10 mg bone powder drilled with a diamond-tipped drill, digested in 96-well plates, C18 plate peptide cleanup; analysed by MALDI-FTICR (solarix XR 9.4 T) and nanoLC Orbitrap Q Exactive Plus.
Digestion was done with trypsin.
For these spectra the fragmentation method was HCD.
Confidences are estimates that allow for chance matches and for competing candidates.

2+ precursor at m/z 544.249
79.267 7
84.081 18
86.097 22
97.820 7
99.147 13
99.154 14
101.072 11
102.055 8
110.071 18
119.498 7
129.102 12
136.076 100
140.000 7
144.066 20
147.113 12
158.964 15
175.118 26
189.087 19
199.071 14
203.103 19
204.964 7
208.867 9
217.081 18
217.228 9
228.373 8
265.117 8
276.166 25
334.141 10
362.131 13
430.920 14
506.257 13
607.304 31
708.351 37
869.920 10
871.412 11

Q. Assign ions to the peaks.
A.
y1+	175.118
y2+	276.166
y4+	506.257
y5+	607.304
y6+	708.351
y7+	871.412
b2+	217.081
b2-H2O+	199.071
b3-H2O+	362.131
a2+	189.087
int(TT)	203.103
int(TY)	265.117
immonium E	102.055
immonium Y	136.076

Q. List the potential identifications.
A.
  DTYTTTETR (confidence 99%)

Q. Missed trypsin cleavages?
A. None present.

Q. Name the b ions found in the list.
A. b2.